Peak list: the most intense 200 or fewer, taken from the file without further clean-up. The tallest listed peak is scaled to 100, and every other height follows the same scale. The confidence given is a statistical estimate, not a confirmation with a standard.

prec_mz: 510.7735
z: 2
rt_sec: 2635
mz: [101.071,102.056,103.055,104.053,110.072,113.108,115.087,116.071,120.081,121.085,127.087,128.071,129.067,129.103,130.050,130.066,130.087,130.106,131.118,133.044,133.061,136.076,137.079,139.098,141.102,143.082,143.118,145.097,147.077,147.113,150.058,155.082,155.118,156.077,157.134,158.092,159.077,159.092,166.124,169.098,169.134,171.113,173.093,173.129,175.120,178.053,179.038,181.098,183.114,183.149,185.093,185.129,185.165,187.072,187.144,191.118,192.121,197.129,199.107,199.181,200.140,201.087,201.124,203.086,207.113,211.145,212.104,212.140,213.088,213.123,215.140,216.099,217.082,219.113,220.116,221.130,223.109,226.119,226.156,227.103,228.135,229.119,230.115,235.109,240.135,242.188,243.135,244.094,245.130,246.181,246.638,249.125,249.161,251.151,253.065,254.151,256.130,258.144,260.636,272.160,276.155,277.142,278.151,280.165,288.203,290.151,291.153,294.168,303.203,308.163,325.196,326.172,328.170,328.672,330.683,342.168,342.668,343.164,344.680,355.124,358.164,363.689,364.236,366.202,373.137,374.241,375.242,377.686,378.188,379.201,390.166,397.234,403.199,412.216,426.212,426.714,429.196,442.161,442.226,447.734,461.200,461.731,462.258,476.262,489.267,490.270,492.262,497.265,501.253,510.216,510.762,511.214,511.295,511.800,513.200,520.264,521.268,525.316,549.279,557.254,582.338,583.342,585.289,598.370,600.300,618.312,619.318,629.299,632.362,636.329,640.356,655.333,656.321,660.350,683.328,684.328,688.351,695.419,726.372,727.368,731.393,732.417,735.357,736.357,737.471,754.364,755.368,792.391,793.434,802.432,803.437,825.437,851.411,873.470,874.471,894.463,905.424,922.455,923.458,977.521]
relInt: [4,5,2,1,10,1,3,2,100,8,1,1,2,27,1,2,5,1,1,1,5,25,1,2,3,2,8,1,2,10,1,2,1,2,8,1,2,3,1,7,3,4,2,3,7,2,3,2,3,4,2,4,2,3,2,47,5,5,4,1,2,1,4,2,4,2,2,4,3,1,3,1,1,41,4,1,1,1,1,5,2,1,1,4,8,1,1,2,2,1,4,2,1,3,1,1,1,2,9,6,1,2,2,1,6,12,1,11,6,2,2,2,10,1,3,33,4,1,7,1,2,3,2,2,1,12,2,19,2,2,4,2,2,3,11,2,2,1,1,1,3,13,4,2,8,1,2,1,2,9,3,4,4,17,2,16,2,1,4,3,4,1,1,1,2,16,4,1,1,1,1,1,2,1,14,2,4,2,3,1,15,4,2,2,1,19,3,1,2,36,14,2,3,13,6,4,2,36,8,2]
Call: FAALEDAGVK
How sure: 99%
Modified residues: none
Molecular formula: C46H73N11O15
Monoisotopic mass: 1019.5288 Da
Share of listed intensity explained: 40%
Backbone bonds with an ion: 9 of 9
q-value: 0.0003
Residues whose order the peaks leave open: none
Marked peaks:
147.113  y1
246.181  y2
303.203  y3
374.241  y4
489.267  y5
618.312  y6
731.393  y7
366.202  y7 2+
802.432  y8
873.470  y9
219.113  b2
290.151  b3
129.103  y1-H2O
130.087  y1-NH3
600.300  y6-H2O
629.299  b6-H2O
191.118  a2
228.135  internal AGV
244.094  internal DAG
343.164  internal DAGV
358.164  internal LED
373.137  internal EDAG
429.196  internal ALED
102.056  immonium E
120.081  immonium F
121.085  immonium F iso1
192.121  a2 iso1
220.116  b2 iso1
291.153  b3 iso1
375.242  y4 iso1
490.270  y5 iso1
619.318  y6 iso1
803.437  y8 iso1
874.471  y9 iso1

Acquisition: Protease for the digest: trypsin. Precursors were fragmented using HCD; instrument: Q Exactive.